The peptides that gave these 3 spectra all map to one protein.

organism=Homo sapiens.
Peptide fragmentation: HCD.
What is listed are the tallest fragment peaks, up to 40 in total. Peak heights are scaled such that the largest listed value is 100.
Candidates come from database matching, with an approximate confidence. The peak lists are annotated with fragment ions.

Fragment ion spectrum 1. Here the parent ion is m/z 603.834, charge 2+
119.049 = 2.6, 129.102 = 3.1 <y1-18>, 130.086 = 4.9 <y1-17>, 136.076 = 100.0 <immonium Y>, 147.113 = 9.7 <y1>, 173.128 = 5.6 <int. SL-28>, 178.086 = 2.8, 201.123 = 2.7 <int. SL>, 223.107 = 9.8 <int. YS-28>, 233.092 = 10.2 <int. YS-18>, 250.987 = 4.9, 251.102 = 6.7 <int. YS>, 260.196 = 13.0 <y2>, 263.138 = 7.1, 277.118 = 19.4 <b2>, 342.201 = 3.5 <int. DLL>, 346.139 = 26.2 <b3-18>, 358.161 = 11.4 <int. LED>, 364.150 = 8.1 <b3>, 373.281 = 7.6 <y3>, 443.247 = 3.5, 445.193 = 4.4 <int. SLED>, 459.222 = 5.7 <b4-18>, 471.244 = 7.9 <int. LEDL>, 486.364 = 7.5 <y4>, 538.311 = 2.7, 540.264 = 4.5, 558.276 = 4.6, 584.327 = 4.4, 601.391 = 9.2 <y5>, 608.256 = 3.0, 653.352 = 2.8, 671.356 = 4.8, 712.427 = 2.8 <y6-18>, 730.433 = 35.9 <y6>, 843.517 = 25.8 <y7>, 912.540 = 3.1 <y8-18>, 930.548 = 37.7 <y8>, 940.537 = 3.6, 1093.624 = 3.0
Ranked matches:
- (+42.01)-AYSLEDLLLK [confident, 99%]

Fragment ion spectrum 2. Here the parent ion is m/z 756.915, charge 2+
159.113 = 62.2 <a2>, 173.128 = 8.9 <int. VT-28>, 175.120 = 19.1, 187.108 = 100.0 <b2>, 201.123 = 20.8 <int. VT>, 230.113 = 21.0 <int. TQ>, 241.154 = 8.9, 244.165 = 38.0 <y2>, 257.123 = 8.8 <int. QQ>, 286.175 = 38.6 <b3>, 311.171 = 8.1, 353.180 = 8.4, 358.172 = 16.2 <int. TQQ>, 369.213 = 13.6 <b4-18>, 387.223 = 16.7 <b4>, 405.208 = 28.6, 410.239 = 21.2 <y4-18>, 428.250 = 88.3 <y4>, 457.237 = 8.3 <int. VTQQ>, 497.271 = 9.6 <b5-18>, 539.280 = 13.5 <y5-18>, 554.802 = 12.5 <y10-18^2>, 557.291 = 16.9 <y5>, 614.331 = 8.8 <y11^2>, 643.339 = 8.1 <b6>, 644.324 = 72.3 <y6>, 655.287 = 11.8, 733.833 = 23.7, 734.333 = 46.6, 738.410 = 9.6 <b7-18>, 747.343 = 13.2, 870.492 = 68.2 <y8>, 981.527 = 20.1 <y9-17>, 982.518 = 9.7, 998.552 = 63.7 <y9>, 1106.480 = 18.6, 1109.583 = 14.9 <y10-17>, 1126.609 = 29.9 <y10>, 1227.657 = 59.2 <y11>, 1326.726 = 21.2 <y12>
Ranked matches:
- SVVTQQLLSEPSPK [confident, 99%]

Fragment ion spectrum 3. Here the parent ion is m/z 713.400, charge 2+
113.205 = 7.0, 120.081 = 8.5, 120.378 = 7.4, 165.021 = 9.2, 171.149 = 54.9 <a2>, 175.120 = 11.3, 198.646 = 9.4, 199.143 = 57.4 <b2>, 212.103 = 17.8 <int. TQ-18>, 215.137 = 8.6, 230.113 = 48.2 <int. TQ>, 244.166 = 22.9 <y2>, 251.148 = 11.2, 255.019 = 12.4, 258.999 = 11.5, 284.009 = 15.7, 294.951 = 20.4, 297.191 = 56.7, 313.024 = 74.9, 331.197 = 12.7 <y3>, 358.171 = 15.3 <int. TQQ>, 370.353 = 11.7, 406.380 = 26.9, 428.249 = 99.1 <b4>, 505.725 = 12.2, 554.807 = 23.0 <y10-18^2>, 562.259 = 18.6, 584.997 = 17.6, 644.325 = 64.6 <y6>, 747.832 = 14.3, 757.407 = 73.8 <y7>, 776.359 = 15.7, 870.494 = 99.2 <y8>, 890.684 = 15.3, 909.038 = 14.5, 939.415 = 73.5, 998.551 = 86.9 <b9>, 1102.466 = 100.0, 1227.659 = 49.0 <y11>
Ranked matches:
- VVTQQLLSEPSPK [confident, 99%]

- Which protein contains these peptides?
  Lipid transferase CIDEC (CIDEC, Q96AQ7).

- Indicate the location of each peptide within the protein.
  SVVTQQLLSEPSPK (25-38), VVTQQLLSEPSPK (26-38), AYSLEDLLLK (60-69).

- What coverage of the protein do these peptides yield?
  Coverage: 24 of 238 residues, 10%.